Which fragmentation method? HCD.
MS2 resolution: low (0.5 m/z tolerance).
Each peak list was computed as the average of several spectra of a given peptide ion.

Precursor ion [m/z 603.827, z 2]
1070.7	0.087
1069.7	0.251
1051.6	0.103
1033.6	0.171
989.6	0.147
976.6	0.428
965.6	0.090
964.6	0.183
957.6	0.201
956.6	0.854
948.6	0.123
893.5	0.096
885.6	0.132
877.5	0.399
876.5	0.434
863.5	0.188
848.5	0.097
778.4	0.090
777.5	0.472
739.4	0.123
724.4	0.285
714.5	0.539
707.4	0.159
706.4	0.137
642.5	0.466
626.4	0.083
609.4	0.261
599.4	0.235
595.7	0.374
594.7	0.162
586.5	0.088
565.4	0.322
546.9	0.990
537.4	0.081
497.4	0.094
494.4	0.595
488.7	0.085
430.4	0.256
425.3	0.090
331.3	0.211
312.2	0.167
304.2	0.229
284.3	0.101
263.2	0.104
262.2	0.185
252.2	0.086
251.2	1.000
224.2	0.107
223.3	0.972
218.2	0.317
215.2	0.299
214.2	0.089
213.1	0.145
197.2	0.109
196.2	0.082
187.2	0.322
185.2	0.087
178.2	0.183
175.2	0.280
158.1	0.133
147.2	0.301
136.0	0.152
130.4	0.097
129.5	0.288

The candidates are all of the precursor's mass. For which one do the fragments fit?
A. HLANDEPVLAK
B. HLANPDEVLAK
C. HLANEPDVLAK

C
A count of matched b and y ions gives 11 for A, 11 for B and 13 for C.

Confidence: very high
Fragment assignments: 251.2: b2, 223.3: a2, 956.6: y9, 777.5: b7, 642.5: y6, 876.5: b8, 565.4: b5, 218.2: y2, 147.2: y1, 430.4: y4, 1069.7: y10, 304.2: b3-H2O, 331.3: y3, 957.6: y9+i, 989.6: b9, 885.6: y8, 848.5: a8, 778.4: b7+i, 1070.7: y10+i